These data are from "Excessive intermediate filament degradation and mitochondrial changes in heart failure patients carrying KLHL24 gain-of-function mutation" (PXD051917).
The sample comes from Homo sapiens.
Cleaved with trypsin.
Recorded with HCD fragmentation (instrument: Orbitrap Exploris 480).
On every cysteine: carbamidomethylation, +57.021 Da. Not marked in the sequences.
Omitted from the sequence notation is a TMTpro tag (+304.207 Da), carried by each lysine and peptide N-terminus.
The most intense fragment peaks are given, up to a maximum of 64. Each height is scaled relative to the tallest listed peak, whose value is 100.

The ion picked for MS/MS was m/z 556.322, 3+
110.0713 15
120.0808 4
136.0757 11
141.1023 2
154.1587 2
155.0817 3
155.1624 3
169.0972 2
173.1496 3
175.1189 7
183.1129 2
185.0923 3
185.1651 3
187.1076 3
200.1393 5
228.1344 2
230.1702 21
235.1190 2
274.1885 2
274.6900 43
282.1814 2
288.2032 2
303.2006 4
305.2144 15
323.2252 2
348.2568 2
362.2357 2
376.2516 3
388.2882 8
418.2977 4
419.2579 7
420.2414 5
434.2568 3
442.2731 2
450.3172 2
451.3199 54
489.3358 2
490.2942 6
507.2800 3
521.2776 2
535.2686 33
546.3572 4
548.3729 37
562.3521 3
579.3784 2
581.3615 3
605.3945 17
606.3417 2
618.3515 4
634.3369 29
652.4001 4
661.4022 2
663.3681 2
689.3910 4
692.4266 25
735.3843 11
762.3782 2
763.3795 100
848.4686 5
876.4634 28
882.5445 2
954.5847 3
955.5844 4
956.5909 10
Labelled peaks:
155.0817  int(GP)
169.0972  int(VS-18)
187.1076  int(VS)
274.6900  y2^2+
303.2006  y3^2+
305.2144  whole tag
420.2414  b1
451.3199  y1
535.2686  b2
548.3729  y2
605.3945  y3
606.3417  a3
634.3369  b3
692.4266  y4
735.3843  a4
763.3795  b4
848.4686  a5
876.4634  b5
Candidate sequences: {"DDVELVSGPK": "confident"}
Modified residues: only the fixed ones; Formula: C61[13C]14H125N13[15N]4O24; Theoretical neutral mass: 1665.9434 Da; Cleavages seen: 9 of 9; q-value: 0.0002; Protein match: Titin (TTN, Q8WZ42); Position in protein: 6293-6302; Neutral mass: 1665.944 Da; Stretches of unproven order: none